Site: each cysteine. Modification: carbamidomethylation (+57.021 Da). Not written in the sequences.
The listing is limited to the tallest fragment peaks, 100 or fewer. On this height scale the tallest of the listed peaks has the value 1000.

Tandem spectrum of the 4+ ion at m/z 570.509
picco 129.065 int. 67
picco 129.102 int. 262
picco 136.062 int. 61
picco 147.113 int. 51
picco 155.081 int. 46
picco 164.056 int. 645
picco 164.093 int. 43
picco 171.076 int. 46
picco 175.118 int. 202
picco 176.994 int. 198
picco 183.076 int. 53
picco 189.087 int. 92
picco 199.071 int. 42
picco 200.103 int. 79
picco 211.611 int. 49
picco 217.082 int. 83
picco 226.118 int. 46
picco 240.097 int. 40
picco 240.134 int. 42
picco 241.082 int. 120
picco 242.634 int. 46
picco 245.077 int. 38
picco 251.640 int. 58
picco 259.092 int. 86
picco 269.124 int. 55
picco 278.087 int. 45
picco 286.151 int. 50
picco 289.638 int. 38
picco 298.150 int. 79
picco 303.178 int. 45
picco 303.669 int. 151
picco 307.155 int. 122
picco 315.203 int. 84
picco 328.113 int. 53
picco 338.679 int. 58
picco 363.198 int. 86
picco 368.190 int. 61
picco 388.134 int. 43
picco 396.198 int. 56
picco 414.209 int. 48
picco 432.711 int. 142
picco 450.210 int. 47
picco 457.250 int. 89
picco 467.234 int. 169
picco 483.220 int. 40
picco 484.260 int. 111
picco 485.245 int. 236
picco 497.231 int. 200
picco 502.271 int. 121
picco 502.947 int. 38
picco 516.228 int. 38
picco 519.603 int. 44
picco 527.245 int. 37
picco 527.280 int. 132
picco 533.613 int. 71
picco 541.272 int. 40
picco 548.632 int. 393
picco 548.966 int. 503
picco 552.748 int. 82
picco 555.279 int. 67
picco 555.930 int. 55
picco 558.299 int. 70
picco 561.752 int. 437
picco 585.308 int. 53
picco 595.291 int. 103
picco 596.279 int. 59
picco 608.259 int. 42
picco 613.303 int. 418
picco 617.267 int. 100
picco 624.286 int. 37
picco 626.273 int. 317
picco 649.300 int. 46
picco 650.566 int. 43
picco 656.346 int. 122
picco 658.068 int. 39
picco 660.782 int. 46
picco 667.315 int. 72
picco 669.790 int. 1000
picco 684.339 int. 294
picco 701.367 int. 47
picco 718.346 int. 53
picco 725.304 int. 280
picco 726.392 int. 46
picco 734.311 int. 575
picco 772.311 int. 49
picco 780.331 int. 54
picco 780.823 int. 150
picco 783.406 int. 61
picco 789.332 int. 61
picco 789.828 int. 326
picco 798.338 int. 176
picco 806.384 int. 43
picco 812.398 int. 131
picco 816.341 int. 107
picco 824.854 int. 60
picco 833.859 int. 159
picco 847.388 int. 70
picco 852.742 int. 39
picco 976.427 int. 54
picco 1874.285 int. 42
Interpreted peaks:
  175.118 y1
  363.198 y3
  303.669 y5²⁺
  368.190 y6²⁺
  432.711 y7²⁺
  497.231 y8²⁺
  561.752 y9²⁺
  626.273 y10²⁺
  669.790 y11²⁺
  734.311 y12²⁺
  798.338 y13²⁺
  833.859 y14²⁺
  286.151 b2
  414.209 b3
  485.245 b4
  613.303 b5
  307.155 b5²⁺
  684.339 b6
  812.398 b7
  502.271 y4-NH3
  251.640 y4-NH3²⁺
  718.346 y6-NH3
  847.388 y7-NH3
  976.427 y8-NH3
  552.748 y9-H2O²⁺
  617.267 y10-H2O²⁺
  660.782 y11-H2O²⁺
  725.304 y12-H2O²⁺
  789.332 y13-H2O²⁺
  789.828 y13-NH3²⁺
  824.854 y14-H2O²⁺
  269.124 b2-NH3
  396.198 b3-H2O
  467.234 b4-H2O
  595.291 b5-H2O
  596.279 b5-NH3
  298.150 b5-H2O²⁺
  667.315 b6-NH3
  457.250 a4
  585.308 a5
  656.346 a6
  171.076 int. ST-H2O
  189.087 int. ST
  199.071 int. ES-H2O
  200.103 int. QA
  217.082 int. ES
  241.082 int. EE-H2O
  259.092 int. EE
  388.134 int. EEE
  484.260 int. RQAQ
Top candidate: ERQAQAQESEEEEESRSTR
Estimated confidence: very high, 99%
Could also be: -
PTMs: none; Monoisotopic mass: 2278.0058 Da; Intensity explained: 63%; Bond coverage: 15 of 18; Protein: DnaJ homolog subfamily C member 17 (DNAJC17, Q9NVM6); Species: Homo sapiens; Observed mass: 2278.007 Da; Order taken from the database: E1-R2, S15-R16, S17-T18

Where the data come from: The specimen is from Homo sapiens. Conditions of this sample: clinical group: histologically normal; time: fetal; material: testis; extract: basic reversed-phase peptide fractionation; method: basic reversed-phase fractionation, LTQ Orbitrap Elite; fraction: 19. The digestion used trypsin. The fragments were produced by HCD.